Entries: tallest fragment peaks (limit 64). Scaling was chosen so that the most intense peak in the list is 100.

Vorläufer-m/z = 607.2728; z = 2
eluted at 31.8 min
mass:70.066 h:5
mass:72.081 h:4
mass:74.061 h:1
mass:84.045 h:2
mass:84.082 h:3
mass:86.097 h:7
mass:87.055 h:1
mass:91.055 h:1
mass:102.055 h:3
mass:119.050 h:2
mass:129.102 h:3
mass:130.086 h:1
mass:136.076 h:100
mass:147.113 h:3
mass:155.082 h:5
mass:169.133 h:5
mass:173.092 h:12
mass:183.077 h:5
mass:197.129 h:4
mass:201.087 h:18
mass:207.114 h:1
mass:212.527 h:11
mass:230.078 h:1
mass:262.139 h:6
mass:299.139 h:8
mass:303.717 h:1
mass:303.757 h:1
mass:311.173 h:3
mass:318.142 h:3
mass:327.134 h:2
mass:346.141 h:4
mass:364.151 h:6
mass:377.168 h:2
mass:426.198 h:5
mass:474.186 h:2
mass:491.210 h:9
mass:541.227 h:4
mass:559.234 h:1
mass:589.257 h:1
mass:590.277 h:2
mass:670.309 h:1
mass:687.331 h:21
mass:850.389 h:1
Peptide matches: {"EAYYPVNDDK": 0.99}
Modified residues: none
Formula: C54H76N12O20
Precursor mass error: +1.0 ppm
Cleavages seen: 8 of 9
Stretches of unproven order: E1-A2
Assignments:
70.066	imm. P
72.081	imm. V
84.045	imm. E-18
84.082	imm. K-17
87.055	imm. N
102.055	a1
129.102	y1-18
130.086	y1-17
136.076	imm. Y
147.113	y1
169.133	internal-PV-28
173.092	a2
183.077	b2-18
197.129	internal-PV
201.087	b2
230.078	internal-ND
262.139	y2
299.139	internal-YY-28
311.173	internal-PVN
327.134	internal-YY
346.141	b3-18
364.151	b3
377.168	y3
426.198	internal-PVND
474.186	y4-17
491.210	y4
541.227	internal-PVNDD
590.277	y5
670.309	y6-17
687.331	y6
850.389	y7

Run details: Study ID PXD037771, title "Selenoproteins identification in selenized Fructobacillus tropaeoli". The sample analysed here came from Fructobacillus tropaeoli. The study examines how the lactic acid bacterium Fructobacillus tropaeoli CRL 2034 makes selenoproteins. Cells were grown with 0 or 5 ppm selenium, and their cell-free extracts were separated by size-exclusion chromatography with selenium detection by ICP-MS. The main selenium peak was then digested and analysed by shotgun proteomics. Experimental condition: strain: CRL 2034; material: cell-free extract; medium: MRSf; time: 24 h growth; extract: size-exclusion chromatography selenium peak fraction, trypsin digest. Protease used: trypsin. The peptide ions were fragmented by HCD; the mass spectrometer was Q Exactive HF.